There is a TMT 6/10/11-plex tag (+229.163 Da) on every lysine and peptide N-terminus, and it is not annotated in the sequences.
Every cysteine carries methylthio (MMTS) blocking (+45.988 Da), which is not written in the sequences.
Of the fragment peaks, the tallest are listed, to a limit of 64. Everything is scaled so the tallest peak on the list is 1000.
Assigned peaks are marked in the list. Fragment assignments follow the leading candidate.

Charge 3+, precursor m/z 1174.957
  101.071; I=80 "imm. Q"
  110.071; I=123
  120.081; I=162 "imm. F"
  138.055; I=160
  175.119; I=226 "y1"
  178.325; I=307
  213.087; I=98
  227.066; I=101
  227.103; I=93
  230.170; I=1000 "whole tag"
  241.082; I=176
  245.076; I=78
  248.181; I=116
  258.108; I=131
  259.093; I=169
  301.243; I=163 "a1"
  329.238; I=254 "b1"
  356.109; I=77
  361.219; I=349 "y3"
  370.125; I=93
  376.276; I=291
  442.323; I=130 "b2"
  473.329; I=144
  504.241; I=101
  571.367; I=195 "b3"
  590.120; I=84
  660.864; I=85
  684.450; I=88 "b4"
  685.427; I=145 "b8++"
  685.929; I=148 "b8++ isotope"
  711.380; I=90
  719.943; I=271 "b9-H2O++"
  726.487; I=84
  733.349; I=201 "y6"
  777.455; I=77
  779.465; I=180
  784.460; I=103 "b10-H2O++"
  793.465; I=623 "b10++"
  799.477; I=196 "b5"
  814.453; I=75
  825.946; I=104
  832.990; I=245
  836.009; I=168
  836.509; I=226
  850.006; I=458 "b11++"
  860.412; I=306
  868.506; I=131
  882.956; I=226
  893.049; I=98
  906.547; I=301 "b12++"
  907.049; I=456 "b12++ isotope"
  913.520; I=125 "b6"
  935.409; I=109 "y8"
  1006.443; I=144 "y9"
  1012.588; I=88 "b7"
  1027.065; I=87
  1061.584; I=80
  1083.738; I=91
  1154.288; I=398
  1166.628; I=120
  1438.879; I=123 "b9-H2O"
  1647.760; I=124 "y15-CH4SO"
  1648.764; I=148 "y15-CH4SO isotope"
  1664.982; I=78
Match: VLELDNVKSEIIPM(ox)FSNLASDEQDSVR (secure, 99%)
Explained intensity: 55%
Bond coverage: 16 of 26
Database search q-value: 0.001
Protein: Serine/threonine-protein phosphatase 2A 65 kDa regulatory subunit A alpha isoform (Ppp2r1a, Q76MZ3)
Organism: Mus musculus
Neutral mass: 3521.849 Da

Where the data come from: Species: Mus musculus. Sample details: strain: C57BL/6J; material: quadriceps muscle; extract: TiO2 phosphopeptide enrichment (acetyl-lysine flow-through); sex: male; mixed groups: young, aged, aged + Corylin, pooled reference. The protein sample was treated with trypsin for digestion. Spectra were acquired on Orbitrap Fusion Lumos.